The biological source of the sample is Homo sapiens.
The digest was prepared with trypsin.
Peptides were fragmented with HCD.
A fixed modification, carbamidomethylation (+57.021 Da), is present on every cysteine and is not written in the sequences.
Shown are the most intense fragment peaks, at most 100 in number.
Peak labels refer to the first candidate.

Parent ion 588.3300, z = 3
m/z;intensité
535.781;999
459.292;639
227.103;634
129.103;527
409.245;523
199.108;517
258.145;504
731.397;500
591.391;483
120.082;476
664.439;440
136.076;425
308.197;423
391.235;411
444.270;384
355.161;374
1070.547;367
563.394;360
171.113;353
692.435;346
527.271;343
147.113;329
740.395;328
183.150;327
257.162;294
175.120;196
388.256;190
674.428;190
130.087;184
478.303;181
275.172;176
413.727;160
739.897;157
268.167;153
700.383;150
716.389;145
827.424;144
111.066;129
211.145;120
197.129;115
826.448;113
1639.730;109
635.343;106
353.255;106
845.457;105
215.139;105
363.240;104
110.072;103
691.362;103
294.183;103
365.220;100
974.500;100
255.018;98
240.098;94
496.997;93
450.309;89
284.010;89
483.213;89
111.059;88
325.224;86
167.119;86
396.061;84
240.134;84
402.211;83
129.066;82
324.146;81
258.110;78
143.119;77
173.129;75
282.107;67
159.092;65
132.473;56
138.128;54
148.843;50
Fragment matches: y1 +K = 147.113 | y2 +Q = 275.172 | y3 +L = 388.256 | y4 +A = 459.292 | y6 +QE = 716.389 | y9 +PEQ = 1070.547 | y9^2+ = 535.781 | y12^2+ +PLT = 691.362 | y13^2+ +P = 739.897 | b2 +LG = 171.113 | b5 +LPP = 478.303 | b6 +L = 591.391 | b7 +T = 692.435 | y1-18 = 129.103 | y1-17 = 130.087 | y2-18 = 257.162 | y2-17 = 258.145 | y7-18 = 826.448 | y7-17 = 827.424 | y7-18^2+ = 413.727 | y9-17^2+ = 527.271 | b4-18 = 363.240 | b7-18 = 674.428 | a2 = 143.119 | a5 = 450.309 | a6 = 563.394 | a7 = 664.439 | int. GLP = 268.167 | int. LPP = 308.197 | int. PEQ = 355.161 | int. GLPP = 365.220 | int. PPLT = 409.245 | int. PPLTPE = 635.343 | y13^2+ 13C = 740.395
Peptide call: LGLPPLTPEQQEALQK selected as M+1 (90%)
Elemental formula: C79H132N20O25
Theoretical neutral mass: 1760.9672 Da
Cleavages seen: 11 of 15
From protein: Poly(U)-binding-splicing factor PUF60 (PUF60, Q9UHX1)
Taxon: Homo sapiens
Precursor neutral mass: 1761.968 Da (M+1 peak)
Residues the ladder does not order: L1-G2, P8-Q10, Q11-E12